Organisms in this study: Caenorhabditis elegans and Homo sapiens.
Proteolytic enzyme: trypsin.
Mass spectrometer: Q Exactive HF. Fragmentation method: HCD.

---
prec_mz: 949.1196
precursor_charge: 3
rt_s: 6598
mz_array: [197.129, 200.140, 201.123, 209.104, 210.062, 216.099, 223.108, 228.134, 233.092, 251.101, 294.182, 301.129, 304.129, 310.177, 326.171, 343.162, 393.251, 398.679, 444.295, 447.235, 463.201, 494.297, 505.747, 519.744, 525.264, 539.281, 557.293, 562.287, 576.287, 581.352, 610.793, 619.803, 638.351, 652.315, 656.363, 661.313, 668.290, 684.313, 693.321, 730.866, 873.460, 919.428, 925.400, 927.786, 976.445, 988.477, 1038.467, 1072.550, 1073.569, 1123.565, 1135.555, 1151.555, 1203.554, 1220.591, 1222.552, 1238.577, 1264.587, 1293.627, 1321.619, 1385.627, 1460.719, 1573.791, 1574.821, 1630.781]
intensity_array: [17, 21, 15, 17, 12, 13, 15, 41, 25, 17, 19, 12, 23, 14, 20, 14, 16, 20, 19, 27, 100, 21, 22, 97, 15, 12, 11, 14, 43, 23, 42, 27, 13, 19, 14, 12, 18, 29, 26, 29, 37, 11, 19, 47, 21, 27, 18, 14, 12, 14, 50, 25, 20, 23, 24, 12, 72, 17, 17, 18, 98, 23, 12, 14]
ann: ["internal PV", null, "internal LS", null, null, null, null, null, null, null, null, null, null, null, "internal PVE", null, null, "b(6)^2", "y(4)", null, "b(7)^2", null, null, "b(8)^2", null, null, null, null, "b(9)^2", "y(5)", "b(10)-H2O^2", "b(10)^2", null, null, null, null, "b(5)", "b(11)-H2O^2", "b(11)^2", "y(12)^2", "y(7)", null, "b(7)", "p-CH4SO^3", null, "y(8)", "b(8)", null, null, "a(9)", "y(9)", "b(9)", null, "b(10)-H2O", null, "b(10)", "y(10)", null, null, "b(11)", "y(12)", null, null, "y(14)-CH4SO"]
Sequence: MNREHQELLSM(ox)PVEFDYEHGLVR [secure]
Mods: oxidation on M11
Calculated monoisotopic mass: 2844.3323 Da
Precursor mass error: +1.6 ppm
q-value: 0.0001
Source protein: Vitellogenin-6 (vit-6, P18948)
Measured neutral mass: 2844.337 Da
Residues whose order the peaks leave open: M1-H5, P12-V13, Y17-E18, G20-R23